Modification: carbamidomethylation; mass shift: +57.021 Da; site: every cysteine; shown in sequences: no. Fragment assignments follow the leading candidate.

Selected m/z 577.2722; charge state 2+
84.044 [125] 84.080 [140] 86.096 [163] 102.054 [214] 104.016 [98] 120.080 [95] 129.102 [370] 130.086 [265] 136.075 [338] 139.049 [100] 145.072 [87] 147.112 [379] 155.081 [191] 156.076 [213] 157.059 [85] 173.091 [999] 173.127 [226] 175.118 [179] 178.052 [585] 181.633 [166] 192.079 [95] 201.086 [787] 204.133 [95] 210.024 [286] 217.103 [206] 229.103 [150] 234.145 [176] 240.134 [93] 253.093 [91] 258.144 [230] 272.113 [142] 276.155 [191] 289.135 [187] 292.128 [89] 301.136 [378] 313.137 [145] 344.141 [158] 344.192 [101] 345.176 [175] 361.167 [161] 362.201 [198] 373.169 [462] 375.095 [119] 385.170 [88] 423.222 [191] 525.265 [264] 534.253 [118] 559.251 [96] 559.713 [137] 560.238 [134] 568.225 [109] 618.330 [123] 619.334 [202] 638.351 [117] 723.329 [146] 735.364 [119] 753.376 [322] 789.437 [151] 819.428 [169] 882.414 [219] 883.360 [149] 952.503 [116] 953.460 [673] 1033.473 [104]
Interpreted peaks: y1 +K (147.112) | y2 +S (234.145) | y3 +Q (362.201) | y4 +Y (525.265) | y5 +L (638.351) | y6 +S[+27.9949] (753.376) | y7 +E (882.414) | y8 +A (953.460) | b2 +AE (201.086) | y1-H2O (129.102) | y1-NH3 (130.086) | y3-H2O (344.192) | y3-NH3 (345.176) | y6-H2O (735.364) | a2 (173.091) | imm(E-H2O) (84.044) | imm(K-NH3) (84.080) | imm(L/I) (86.096) | imm(E) (102.054) | imm(Y) (136.075)
Peptide call: AEAES[+27.9949]LYQSK (confidence 0.90)
Mods: formylation on S5 | Chemical formula: C49H76N12O20 | Theoretical neutral mass: 1152.5299 Da | Intensity explained: 46% | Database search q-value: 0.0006 | Species: Homo sapiens | Measured neutral mass: 1152.530 Da | Residues the ladder does not order: A1-E2

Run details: organism=Mus musculus. Recorded for this sample: material: keratinocytes; genotype: Cre-inducible TurboID-MAP3K1 transgenic. The proteins were cleaved with trypsin. How were the spectra acquired? On Orbitrap Eclipse, using HCD.